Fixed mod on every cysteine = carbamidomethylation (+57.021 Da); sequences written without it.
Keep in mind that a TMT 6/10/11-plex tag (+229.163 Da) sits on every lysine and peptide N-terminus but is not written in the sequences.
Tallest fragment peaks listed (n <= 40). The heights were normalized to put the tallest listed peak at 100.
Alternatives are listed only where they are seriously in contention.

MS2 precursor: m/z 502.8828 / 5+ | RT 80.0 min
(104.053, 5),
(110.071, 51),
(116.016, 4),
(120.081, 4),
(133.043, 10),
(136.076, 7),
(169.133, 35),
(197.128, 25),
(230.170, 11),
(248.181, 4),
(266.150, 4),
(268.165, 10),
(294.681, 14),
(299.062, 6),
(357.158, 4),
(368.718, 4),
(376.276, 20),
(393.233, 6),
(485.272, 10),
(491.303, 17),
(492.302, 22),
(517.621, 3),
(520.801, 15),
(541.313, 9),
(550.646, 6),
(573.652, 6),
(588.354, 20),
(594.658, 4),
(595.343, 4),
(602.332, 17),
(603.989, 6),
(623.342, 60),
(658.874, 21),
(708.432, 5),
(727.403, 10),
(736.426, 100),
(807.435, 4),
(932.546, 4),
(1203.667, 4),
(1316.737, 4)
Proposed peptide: RPIELSDYIHPVCLPDK (0.99)
Mods: only the fixed ones
Elemental formula: C108[13C]8H186N26[15N]2O31S
Calculated mass: 2509.3769 Da
Mass error: +0.3 ppm
Share of listed intensity explained: 43%
Source protein: Prothrombin (F2, P00735)
Residues: 473-489
Protein's organism: Bos taurus
Neutral mass: 2509.378 Da
Order not fixed by the main ion series: R1-D7
Ion assignments: 110.071 immonium H, 658.874 b9^2, 376.276 y1, 588.354 y3, 491.303 y2, 602.332 b8^2, 520.801 b7^2, 294.681 y3^2, 230.170 intact tag, 133.043 immonium C(cam), 485.272 b10^3, 727.403 b10^2, 136.076 immonium Y, 550.646 b12^3, 603.989 b13^3, 1316.737 b9, 357.158 int(PVC), 1203.667 b8, 517.621 b11^3

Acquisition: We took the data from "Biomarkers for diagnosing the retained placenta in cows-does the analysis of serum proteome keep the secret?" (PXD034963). In terms of species, the sample is from Bos taurus. Digest: trypsin. Acquisition instrument: Q Exactive.